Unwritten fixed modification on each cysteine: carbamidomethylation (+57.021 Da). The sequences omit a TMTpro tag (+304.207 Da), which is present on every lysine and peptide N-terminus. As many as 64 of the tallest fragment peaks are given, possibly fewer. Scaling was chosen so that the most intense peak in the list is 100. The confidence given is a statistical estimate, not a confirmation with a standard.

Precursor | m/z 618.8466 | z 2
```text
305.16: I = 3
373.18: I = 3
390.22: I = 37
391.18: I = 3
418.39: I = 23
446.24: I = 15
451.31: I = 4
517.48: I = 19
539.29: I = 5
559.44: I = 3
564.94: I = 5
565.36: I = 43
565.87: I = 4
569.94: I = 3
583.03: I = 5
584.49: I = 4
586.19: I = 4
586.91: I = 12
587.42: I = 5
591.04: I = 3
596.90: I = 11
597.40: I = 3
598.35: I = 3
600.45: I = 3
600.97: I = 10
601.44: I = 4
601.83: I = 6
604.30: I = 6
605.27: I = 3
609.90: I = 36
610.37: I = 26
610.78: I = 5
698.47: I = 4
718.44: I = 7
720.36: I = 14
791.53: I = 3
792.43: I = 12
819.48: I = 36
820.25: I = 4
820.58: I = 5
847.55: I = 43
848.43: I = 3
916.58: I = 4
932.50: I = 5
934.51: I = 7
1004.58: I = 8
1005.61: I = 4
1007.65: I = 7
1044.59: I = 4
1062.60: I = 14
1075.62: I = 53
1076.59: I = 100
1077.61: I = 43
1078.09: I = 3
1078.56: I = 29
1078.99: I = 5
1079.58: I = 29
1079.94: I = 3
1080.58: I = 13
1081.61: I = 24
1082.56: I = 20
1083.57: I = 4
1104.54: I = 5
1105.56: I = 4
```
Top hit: LVSNESQR
Conf.: 99%
Chemical formula: C45[13C]7H90N14[15N]2O18 | Calculated mass: 1235.6795 Da | Error: -0.7 ppm | Bonds covered: 6 of 7 | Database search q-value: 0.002 | From protein: Nondiscriminating glutamyl-tRNA synthetase EARS2, mitochondrial (EARS2, Q5JPH6) | Organism: Homo sapiens
Interpreted peaks: 373.18 y3-NH3, 390.22 y3, 391.18 y3 isotope, 418.39 b1, 517.48 b2, 609.90 parent-H2O^2, 718.44 b4, 720.36 y6, 819.48 y7, 847.55 b5, 848.43 b5 isotope, 916.58 b6-H2O, 934.51 b6, 1044.59 b7-H2O, 1062.60 b7

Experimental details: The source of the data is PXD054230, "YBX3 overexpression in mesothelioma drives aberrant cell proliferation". Species of origin: Homo sapiens. Recorded for this sample: material: cultured cells; extract: OOPS interface (RNA-bound proteins); mixed conditions: mesothelioma patient-derived cell lines 7T, 8T, 13T and healthy primary control cells. Digested with trypsin. Instrument used: Orbitrap Fusion Lumos. Fragmentation used: CID. Fragment m/z values are accurate only to about 0.5.